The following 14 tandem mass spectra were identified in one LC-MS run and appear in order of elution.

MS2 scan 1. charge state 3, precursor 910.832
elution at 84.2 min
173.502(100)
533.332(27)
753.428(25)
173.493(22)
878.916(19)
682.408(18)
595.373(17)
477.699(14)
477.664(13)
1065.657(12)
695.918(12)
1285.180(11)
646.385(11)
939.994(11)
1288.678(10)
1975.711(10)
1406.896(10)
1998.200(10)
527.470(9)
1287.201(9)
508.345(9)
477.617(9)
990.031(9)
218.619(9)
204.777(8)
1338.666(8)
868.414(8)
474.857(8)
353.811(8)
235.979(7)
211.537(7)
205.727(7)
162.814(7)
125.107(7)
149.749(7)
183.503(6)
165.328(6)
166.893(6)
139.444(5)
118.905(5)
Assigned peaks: 508.345: y2 +GK[+304.2071], 595.373: y3 +S, 682.408: y4 +S, 1065.657: b4, 533.332: b4²⁺, 646.385: b6²⁺ +PE, 695.918: b7²⁺ +V, 753.428: b8²⁺ +N[+0.9840], 939.994: b13²⁺
Best candidate: [+304.2071]-AK[+304.2071]QEPEVN[+0.9840]GGSGDAVSSGK[+304.2071]
How sure: very likely
Source protein: Nuclear autoantigenic sperm protein (Nasp, Q99MD9)

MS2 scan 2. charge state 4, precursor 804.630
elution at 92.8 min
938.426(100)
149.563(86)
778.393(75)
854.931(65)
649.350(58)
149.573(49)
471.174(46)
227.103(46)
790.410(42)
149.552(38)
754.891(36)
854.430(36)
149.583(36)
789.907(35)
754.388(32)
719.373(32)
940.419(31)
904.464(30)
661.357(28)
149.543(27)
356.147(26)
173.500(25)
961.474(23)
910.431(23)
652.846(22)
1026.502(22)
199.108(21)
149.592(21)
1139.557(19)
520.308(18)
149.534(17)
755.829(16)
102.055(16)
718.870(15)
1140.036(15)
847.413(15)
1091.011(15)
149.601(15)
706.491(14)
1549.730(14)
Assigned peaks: 706.491: y3 +VK[+304.2071]R, 661.357: y9²⁺, 718.870: y10²⁺ +D, 754.388: y11²⁺ +A, 789.907: y12²⁺ +A, 854.430: y13²⁺ +E, 961.474: y15²⁺ +DV, 520.308: b3 +[+304.2071]-AGS, 649.350: b4 +E, 778.393: b5 +E, 938.426: b6 +C[+57.0215], 652.846: y9-NH3²⁺, 910.431: a6, 356.147: internal-PEE, 471.174: internal-PEED, 102.055: imm. E, 719.373: y10²⁺ 13C, 754.891: y11²⁺ 13C, 790.410: y12²⁺ 13C, 854.931: y13²⁺ 13C
Best candidate: [+304.2071]-AGSEEC[+57.0215]PEEDVEAADQGEEGDVK[+304.2071]R selected as M+1
How sure: very likely
Source protein: Lysine-specific demethylase 4A (Kdm4a, Q8BW72)

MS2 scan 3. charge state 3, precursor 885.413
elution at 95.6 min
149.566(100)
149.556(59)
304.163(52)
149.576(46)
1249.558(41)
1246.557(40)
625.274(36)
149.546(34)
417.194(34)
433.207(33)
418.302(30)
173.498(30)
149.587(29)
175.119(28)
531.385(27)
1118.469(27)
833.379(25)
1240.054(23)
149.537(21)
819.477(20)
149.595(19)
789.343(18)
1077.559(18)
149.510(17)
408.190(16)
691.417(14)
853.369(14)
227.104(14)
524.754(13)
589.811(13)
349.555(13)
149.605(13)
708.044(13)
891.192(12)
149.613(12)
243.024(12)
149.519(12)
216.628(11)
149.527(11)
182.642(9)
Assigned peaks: 175.119: y1 +R, 304.163: y2 +E, 433.207: y3 +E, 833.379: y6 +ERD, 417.194: y6²⁺, 625.274: y10²⁺, 853.369: y14²⁺, 1118.469: y18²⁺, 418.302: b1 +[+304.2071]-L, 531.385: b2 +L, 691.417: b3 +C[+57.0215], 819.477: b4 +Q, 1077.559: b6 +EE, 1240.054: b18²⁺, 408.190: y6-H2O²⁺
Best candidate: [+304.2071]-LLC[+57.0215]QEETPEATEDERDEER selected as M+1
How sure: near certain
Source protein: RNA N(6)-adenosine-methyltransferase METTL16 (Mettl16, Q9CQG2)

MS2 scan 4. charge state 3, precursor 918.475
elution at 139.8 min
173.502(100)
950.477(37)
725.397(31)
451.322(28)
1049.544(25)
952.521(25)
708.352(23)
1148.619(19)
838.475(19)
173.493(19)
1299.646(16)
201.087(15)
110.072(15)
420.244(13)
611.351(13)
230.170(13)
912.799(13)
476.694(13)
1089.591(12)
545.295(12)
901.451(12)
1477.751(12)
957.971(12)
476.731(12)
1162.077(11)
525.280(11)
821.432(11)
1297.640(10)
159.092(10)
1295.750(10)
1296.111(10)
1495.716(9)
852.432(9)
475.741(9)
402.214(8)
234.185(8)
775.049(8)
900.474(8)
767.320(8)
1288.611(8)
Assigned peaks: 451.322: y1 +K[+304.2071], 611.351: y2 +C[+57.0215], 725.397: y3 +N, 838.475: y4 +I, 952.521: y5 +N, 1089.591: y6 +H, 545.295: y6²⁺, 852.432: y12²⁺, 420.244: b1 +[+304.2071]-D, 708.352: b5, 821.432: b6 +I, 950.477: b7 +E, 1049.544: b8 +V, 1148.619: b9 +V, 1477.751: b13, 957.971: b16²⁺ +WHN, 110.072: imm. H, 159.092: imm. W
Best candidate: [+304.2071]-DGSGSIEVVGSGQWHNINC[+57.0215]K[+304.2071] selected as M+1
How sure: near certain

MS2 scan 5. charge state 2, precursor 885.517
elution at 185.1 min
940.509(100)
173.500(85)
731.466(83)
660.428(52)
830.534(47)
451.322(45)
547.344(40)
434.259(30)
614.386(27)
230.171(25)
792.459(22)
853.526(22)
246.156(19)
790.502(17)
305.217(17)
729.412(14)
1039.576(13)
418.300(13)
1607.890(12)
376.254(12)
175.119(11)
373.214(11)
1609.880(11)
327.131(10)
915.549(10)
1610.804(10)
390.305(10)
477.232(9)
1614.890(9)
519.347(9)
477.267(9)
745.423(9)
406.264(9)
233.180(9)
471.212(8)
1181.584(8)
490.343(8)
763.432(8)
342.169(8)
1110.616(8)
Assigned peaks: 451.322: y1 +K[+304.2071], 614.386: y2 +Y, 729.412: y3 +N[+0.9840], 940.509: y5 +PN, 1039.576: y6 +V, 1110.616: y7 +A, 434.259: b1 +[+304.2071]-E, 547.344: b2 +L, 660.428: b3 +L, 731.466: b4 +A, 830.534: b5 +V, 406.264: a1, 519.347: a2, 327.131: internal-PNN[+0.9840], 305.217: intact tag
Best candidate: [+304.2071]-ELLAVPNN[+0.9840]YK[+304.2071]
How sure: very likely
Source protein: Phosphoserine aminotransferase (Psat1, Q99K85)

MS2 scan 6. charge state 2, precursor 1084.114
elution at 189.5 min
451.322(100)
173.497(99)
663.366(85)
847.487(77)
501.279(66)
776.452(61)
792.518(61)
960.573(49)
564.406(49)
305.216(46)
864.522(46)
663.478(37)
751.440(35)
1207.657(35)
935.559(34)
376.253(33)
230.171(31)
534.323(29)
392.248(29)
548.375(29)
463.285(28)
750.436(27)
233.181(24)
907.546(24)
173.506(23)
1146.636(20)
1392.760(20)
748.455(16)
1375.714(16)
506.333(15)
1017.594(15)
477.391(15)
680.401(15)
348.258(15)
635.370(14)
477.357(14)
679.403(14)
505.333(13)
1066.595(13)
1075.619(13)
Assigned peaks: 451.322: y1 +K[+304.2071], 564.406: y2 +L, 663.478: y3 +V, 792.518: y4 +E, 907.546: y5 +N[+0.9840], 1207.657: y8 +GEN, 376.253: b1 +[+304.2071]-A, 463.285: b2 +S, 534.323: b3 +A, 663.366: b4 +E, 776.452: b5 +L, 847.487: b6 +A, 960.573: b7 +L, 1017.594: b8 +G, 1146.636: b9 +E, 1375.714: b11 +NN[+0.9840], 348.258: a1, 506.333: a3, 635.370: a4, 748.455: a5, 305.216: intact tag
Best candidate: [+304.2071]-ASAELALGENN[+0.9840]EVLK[+304.2071]
How sure: near certain
Source protein: Aspartate aminotransferase, mitochondrial (Got2, P05202)

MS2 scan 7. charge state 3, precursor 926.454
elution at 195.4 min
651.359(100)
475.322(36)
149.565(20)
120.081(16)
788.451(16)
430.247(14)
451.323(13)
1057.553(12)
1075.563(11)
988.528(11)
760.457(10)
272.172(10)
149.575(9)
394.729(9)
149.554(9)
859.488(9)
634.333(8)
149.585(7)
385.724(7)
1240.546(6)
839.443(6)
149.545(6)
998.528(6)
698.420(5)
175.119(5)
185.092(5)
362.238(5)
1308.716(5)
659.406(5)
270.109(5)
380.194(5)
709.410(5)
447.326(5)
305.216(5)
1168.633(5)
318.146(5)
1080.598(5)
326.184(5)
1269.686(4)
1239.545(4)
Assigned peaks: 175.119: y1 +R, 272.172: y2 +P, 651.359: y6, 326.184: y6²⁺, 1239.545: y11, 362.238: b1 +[+304.2071]-G, 475.322: b2 +I, 659.406: b4 +PS, 788.451: b5 +E, 859.488: b6 +A, 988.528: b7 +E, 1075.563: b8 +S, 634.333: y6-NH3, 1057.553: b8-H2O, 447.326: a2, 760.457: a5, 185.092: internal-PS, 380.194: internal-PPNA, 120.081: imm. F, 305.216: intact tag, 1240.546: y11 13C
Best candidate: [+304.2071]-GIPSEAESFTTLSC[+57.0215]EPDPPNAPR selected as M+1
How sure: near certain
Source protein: Fibronectin type-III domain-containing protein 3A (Fndc3a, Q8BX90)

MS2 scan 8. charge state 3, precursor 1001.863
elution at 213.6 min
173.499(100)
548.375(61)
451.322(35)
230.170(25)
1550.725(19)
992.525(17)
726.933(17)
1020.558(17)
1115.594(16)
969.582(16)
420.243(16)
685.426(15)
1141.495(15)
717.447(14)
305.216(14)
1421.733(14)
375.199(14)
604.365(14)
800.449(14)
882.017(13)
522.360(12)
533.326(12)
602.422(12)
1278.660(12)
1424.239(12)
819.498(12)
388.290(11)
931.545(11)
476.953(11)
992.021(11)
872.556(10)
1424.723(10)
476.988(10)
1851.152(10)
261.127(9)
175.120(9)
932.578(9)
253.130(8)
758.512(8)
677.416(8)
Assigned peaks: 175.120: y1 +R, 375.199: y3 +AE, 1141.495: y11, 1550.725: y16, 992.021: y17²⁺ +K[+304.2071], 420.243: b1 +[+304.2071]-D, 533.326: b2 +I, 604.365: b3 +A, 717.447: b4 +I, 1020.558: b7 +TSD, 726.933: b8²⁺ +K[+304.2071], 882.017: b12²⁺, 931.545: b13²⁺ +V, 305.216: intact tag, 992.525: y17²⁺ 13C
Best candidate: [+304.2071]-DIAITSDK[+304.2071]PAAAVGMAGSFTDAER selected as M+1
How sure: very likely
Source protein: Kinesin-1 heavy chain (Kif5b, Q61768)

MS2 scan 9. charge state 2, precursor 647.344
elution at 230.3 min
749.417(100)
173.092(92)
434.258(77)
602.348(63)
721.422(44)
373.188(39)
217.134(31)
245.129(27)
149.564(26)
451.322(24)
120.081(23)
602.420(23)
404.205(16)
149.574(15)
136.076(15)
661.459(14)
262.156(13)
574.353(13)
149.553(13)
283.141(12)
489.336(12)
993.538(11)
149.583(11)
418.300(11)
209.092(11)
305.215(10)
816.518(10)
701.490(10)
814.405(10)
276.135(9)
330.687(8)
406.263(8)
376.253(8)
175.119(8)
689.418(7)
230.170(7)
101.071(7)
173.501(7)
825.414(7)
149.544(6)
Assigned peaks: 173.092: y2 +PG, 434.258: b1 +[+304.2071]-E, 602.348: b3 +PA, 749.417: b4 +F, 993.538: b6 +PF, 283.141: y3-H2O, 406.263: a1, 574.353: a3, 721.422: a4, 217.134: internal-FP-CO, 245.129: internal-FP, 276.135: internal-FQ, 373.188: internal-PFQ, 101.071: imm. Q, 120.081: imm. F, 305.215: intact tag
Best candidate: [+304.2071]-EPAFPFQPG
How sure: near certain
Source protein: Galectin-1 (Lgals1, P16045)

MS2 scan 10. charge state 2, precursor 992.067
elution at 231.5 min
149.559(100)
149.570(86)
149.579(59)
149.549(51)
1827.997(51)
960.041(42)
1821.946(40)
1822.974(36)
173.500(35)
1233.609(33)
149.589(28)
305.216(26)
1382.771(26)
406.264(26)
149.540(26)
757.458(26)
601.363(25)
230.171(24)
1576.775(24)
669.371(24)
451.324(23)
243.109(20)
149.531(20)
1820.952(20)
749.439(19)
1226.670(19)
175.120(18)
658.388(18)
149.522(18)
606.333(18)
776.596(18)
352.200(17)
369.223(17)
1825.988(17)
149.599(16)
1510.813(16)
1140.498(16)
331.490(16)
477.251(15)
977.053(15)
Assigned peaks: 175.120: y1 +R, 369.223: y3 +PP, 669.371: y6 +NVS, 1226.670: y11, 1382.771: y13 +GV, 1510.813: y14 +Q, 601.363: b3 +[+304.2071]-PAQ, 658.388: b4 +G, 757.458: b5 +V, 352.200: y3-NH3, 305.216: intact tag
Best candidate: [+304.2071]-PAQGVITTLENVSPPR
How sure: very likely
Source protein: Fibronectin (Fn1, P11276)

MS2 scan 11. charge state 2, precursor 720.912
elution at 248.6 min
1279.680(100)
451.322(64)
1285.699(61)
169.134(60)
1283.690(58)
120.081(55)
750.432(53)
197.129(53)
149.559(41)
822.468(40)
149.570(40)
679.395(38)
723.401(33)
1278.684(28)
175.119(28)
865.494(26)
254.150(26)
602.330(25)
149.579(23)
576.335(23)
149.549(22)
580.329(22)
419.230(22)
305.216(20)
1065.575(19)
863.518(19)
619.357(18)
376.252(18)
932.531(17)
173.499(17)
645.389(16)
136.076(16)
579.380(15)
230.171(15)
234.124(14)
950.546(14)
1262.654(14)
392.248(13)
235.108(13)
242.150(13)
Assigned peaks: 175.119: y1 +R, 619.357: y5, 865.494: y7 +FV, 1065.575: y9 +AE, 376.252: b1 +[+304.2071]-A, 576.335: b3 +AE, 723.401: b4 +F, 822.468: b5 +V, 602.330: y5-NH3, 120.081: imm. F, 305.216: intact tag
Best candidate: [+304.2071]-AAEFVPSFLR
How sure: near certain
Source protein: Eukaryotic peptide chain release factor GTP-binding subunit ERF3A (Gspt1, Q8R050)

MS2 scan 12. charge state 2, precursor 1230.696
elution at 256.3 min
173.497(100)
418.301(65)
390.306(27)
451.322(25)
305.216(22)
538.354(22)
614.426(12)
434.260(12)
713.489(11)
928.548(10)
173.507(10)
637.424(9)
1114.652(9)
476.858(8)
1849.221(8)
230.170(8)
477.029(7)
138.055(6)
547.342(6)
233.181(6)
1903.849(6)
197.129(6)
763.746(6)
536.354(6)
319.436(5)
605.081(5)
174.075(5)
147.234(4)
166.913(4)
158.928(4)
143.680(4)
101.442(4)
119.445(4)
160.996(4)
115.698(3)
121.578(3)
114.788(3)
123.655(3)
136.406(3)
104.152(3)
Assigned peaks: 451.322: y1 +K[+304.2071], 538.354: y2 +S, 637.424: y3 +V, 928.548: y6 +GYA, 1114.652: y8 +SV, 418.301: b1 +[+304.2071]-L, 614.426: b3 +PV, 713.489: b4 +V, 390.306: a1, 197.129: internal-PV, 305.216: intact tag
Best candidate: [+304.2071]-LPVVSSVAC[+57.0215]GASVGYAVSK[+304.2071] selected as M+1
How sure: very likely
Source protein: Regulator of chromosome condensation (Rcc1, Q8VE37)

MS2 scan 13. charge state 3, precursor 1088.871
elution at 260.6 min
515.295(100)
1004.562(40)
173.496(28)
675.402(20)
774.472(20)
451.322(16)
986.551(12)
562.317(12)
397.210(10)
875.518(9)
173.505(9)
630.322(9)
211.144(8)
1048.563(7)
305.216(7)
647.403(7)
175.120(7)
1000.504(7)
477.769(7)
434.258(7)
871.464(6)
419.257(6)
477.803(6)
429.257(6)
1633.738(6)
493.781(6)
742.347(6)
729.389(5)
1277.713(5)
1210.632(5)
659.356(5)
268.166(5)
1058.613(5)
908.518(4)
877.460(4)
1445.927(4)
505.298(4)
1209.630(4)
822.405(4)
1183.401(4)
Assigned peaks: 175.120: y1 +R, 515.295: y5, 630.322: y6 +D, 729.389: y7 +V, 871.464: y9 +AA, 1000.504: y10 +E, 1633.738: y17, 434.258: b1 +[+304.2071]-E, 505.298: b2 +A, 562.317: b3 +G, 675.402: b4 +I, 774.472: b5 +V, 875.518: b6 +T, 1004.562: b7 +E, 986.551: b7-H2O, 647.403: a4, 211.144: internal-PL, 268.166: internal-PLG, 397.210: internal-EPLG, 305.216: intact tag
Best candidate: [+304.2071]-EAGIVTEPLGEMVDSSGASEEAAVDPGSVR selected as M+1
How sure: very likely
Source protein: Histone-lysine N-methyltransferase NSD2 (Nsd2, Q8BVE8)

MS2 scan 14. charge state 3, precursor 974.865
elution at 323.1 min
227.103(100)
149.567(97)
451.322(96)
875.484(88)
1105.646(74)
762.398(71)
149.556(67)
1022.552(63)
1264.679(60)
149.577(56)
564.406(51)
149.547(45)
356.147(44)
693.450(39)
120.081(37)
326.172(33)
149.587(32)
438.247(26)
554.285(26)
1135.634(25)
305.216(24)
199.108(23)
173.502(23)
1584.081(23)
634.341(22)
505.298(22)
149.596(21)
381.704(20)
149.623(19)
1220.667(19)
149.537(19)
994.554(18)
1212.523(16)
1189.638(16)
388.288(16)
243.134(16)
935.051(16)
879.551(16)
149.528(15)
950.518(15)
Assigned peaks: 451.322: y1 +K[+304.2071], 564.406: y2 +L, 693.450: y3 +E, 879.551: y5 +SV, 1105.646: y7 +PE, 1220.667: y8 +D, 505.298: b2 +[+304.2071]-EA, 634.341: b3 +Q[+0.9840], 762.398: b4 +Q, 875.484: b5 +L, 1022.552: b6 +F, 1135.634: b7 +L, 1264.679: b8 +E, 994.554: a6, 199.108: internal-EP-CO, 227.103: internal-EP, 243.134: internal-LE, 326.172: internal-PEV, 356.147: internal-EPE, 554.285: internal-PEVLD, 120.081: imm. F, 305.216: intact tag
Best candidate: [+304.2071]-EAQ[+0.9840]QLFLEPEVLDPESVELK[+304.2071]
How sure: very likely
Source protein: Flap endonuclease 1 (Fen1, Q8C5X6)

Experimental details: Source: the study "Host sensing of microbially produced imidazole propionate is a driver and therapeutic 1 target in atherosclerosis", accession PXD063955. In terms of species, the sample is from Mus musculus. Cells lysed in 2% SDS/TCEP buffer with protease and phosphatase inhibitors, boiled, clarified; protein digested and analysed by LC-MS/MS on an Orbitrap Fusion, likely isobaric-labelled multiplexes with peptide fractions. The digesting enzyme was trypsin. Fragmentation by HCD; spectra measured on Orbitrap Fusion.